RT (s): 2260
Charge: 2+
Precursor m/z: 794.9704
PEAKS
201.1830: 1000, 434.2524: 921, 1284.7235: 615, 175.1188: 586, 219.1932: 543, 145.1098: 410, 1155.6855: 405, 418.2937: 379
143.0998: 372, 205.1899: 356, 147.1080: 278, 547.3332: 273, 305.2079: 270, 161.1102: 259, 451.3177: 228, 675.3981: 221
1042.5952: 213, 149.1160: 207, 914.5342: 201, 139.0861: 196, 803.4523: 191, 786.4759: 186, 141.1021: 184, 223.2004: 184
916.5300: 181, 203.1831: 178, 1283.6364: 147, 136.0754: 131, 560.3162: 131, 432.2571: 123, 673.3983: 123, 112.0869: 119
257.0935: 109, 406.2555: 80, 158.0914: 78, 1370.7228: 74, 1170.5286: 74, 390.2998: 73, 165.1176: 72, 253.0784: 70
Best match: [+304.2054]-ELQQLLQAVSR
Confidence: 0.99
PTMs: an iTRAQ 8-plex tag on the N-terminus
Formula: C62[13C]7H121N20[15N]O21
Calculated monoisotopic mass: 1587.9251 Da
Explained intensity: 39%
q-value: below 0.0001
Neutral mass: 1587.926 Da
Marked peaks: 434.2524 b(1); 175.1188 y(1); 1155.6855 y(10); 547.3332 b(2); 675.3981 b(3); 1042.5952 y(9); 914.5342 y(8); 803.4523 b(4); 786.4759 y(7); 916.5300 b(5); 560.3162 y(5); 432.2571 y(4); 673.3983 y(6); 112.0869 imm R-NH3; 406.2555 a(1); 158.0914 y(1)-NH3

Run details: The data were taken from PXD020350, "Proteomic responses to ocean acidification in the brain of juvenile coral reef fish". Sampled organism(s): Acanthochromis polyacanthus. Whole brain proteins from AllPrep flow-through, acetone precipitated, urea lysis, trypsin digestion, Sep-Pak desalting, iTRAQ 8-plex labelling of pooled samples, SCX fractionation into 15 fractions, nanoLC-MS/MS on Q Exactive HF, positive mode, top-10 HCD, three technical replicates. Protease for the digest: trypsin. MS used: Q Exactive HF.